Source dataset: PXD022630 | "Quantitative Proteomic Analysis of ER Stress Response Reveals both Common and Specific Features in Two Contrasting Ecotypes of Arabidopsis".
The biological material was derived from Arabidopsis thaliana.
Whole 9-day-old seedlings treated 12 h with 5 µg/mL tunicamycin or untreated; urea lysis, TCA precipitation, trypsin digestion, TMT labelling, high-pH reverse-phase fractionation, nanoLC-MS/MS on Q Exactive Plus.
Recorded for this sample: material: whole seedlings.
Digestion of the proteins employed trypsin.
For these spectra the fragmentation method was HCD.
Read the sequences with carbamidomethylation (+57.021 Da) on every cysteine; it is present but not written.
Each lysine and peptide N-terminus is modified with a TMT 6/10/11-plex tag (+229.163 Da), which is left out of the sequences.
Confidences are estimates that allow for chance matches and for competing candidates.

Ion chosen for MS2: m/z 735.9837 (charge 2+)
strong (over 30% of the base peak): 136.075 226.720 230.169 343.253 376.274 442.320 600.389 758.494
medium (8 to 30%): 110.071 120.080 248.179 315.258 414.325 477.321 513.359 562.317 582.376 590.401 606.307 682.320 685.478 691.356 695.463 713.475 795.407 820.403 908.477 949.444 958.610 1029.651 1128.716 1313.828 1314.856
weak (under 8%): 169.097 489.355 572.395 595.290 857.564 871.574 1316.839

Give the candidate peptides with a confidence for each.
- LVASIPALTK [near certain, 99%]

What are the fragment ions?
ion	m/z
internal PA	169.097
whole tag	230.169
a1	315.258
b1	343.253
y1	376.274
a2	414.325
b2	442.320
y2	477.321
b3	513.359
y3-H2O	572.395
b4-H2O	582.376
y3	590.401
b4	600.389
a5	685.478
b5-H2O	695.463
b5	713.475
y5	758.494
y6	871.574
y7	958.610
y8	1029.651
y9	1128.716

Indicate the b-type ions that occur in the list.
b1, b2, b3, b4 and b5.